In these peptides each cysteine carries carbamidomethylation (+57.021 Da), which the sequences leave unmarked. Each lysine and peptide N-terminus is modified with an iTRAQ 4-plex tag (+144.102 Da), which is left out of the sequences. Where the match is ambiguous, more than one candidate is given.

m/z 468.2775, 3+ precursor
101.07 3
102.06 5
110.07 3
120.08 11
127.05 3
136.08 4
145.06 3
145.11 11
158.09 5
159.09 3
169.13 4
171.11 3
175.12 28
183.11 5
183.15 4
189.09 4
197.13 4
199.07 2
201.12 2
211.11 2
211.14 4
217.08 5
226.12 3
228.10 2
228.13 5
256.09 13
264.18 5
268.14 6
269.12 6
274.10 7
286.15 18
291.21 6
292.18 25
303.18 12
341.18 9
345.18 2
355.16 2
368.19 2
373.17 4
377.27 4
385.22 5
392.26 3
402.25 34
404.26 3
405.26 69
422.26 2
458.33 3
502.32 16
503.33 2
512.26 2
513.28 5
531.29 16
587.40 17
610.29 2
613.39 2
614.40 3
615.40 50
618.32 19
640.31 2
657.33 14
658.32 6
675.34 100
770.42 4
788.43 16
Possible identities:
1. FLPLIGSEVQR | confident
Error: +0.3 ppm | Explained intensity: 86% | Protein: WD repeat-containing protein 64 (Wdr64, Q9D565) | Position in protein: 1024-1034 | Organism: Mus musculus | Neutral mass: 1401.811 Da
Explained peaks:
101.07,imm(Q)
102.06,imm(E)
120.08,imm(F)
127.05,int. GS-H2O
145.06,int. GS
145.11,tag ion
158.09,y1-NH3
171.11,int. IG
175.12,y1
183.15,int. LP-CO
189.09,int. SE-CO
199.07,int. SE-H2O
211.14,int. LP
217.08,int. SE
228.13,int. VQ
256.09,int. GSE-H2O
264.18,a1
274.10,int. GSE
286.15,y2-NH3
292.18,b1
303.18,y2
373.17,int. GSEV
377.27,a2
385.22,y3-NH3
402.25,y3
405.26,b2
502.32,b3
513.28,y4-H2O
531.29,y4
587.40,a4
615.40,b4
618.32,y5
657.33,y6-H2O
658.32,y6-NH3
675.34,y6
770.42,y7-H2O
788.43,y7

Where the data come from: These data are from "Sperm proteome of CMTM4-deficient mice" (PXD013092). Sample from Mus musculus. Cmtm4 knockout mice made by CRISPR-Cas9 show male infertility. Sperm proteins from pooled knockout and wild-type mice were compared by iTRAQ-labelled quantitative proteomics. Sample conditions: material: sperm; itraq mix: Cmtm4 knockout and wild type. Proteins were digested with trypsin. Acquisition was done on Q Exactive.